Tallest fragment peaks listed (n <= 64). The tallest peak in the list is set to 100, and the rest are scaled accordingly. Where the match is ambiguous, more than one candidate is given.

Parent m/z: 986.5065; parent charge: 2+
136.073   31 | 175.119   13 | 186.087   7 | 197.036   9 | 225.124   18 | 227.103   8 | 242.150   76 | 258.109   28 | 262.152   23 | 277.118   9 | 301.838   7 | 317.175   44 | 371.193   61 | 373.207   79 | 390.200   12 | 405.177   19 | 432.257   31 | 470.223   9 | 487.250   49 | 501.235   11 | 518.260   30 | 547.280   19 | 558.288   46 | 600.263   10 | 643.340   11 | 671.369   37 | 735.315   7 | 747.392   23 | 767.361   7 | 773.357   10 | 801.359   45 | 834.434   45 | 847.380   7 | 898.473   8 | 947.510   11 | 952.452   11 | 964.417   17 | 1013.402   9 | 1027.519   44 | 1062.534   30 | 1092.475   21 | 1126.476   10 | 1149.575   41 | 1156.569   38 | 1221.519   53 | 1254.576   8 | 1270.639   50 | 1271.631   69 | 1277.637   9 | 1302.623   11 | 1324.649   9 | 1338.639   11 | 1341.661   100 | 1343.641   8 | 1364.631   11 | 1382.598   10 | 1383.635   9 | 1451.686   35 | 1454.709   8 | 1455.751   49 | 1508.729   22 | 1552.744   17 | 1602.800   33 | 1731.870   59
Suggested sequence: IQEFLANEENILANPEK
Assignment confidence: confident
Lower-ranked matches: none
PTMs: none
Elemental formula: C87H138N22O30
Precursor error: +1.8 ppm
Share of listed intensity explained: 33%
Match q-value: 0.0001
From protein: OPT oligopeptide transporter (SMACR_03063, A0A8S8ZU29)
Organism: Sordaria macrospora
Observed mass: 1970.998 Da
Stretches of unproven order: I1-Q2, A6-I11, P15-K17
Labelled peaks: 373.207 is y3, 487.250 is y4, 558.288 is y5, 671.369 is y6, 1341.661 is y12, 242.150 is b2, 371.193 is b3, 518.260 is b4, 470.223 is y4-NH3, 225.124 is b2-NH3, 501.235 is b4-NH3, 390.200 is int(EFL), 405.177 is int(QEF)

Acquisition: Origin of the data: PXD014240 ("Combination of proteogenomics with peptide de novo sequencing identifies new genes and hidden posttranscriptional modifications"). The material is from Sordaria macrospora. Sample conditions: strain: R19027 (wild type); genotype: wild type; genome: PRJNA391581; material: mycelium; time: 7 days; medium: BMM liquid medium; method: trypsin digestion, pH 8. For digestion, trypsin was used.